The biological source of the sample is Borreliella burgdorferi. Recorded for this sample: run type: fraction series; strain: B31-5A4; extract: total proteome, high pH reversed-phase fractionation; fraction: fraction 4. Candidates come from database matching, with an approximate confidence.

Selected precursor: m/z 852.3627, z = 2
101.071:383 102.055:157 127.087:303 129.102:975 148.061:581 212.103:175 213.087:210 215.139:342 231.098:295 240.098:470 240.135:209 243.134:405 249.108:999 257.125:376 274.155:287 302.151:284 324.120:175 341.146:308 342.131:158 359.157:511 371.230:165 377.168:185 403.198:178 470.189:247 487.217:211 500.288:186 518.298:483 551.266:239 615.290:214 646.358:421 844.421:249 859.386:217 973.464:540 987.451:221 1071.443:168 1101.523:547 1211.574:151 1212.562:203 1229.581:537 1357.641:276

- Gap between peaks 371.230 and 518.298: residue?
  Between the peaks lies a gap of 147.068, matching phenylalanine (F), for which the residue mass is 147.068.

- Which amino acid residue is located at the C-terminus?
  E (glutamate).

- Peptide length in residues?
  Residue count: 13.

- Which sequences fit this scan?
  {"IEKFQS[Phospho]EEQQQTE": "99%"}

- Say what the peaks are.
  148.06 -> y1 | 249.11 -> y2 | 377.17 -> y3 | 243.13 -> b2 | 371.23 -> b3 | 518.30 -> b4 | 646.36 -> b5 | 1071.44 -> b8 | 231.10 -> y2-H2O | 359.16 -> y3-H2O | 487.22 -> y4-H2O | 500.29 -> b4-H2O | 844.42 -> b7-H3PO4 | 973.46 -> b8-H3PO4 | 1101.52 -> b9-H3PO4 | 551.27 -> b9-H3PO4++ | 1229.58 -> b10-H3PO4 | 1357.64 -> b11-H3PO4 | 215.14 -> a2 | 257.13 -> QQ internal | 101.07 -> imm. Q | 102.06 -> imm. E

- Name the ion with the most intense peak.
  The peak at m/z 249.108 is the ion y2, which here means the last 2 residues (TE), charge 1+.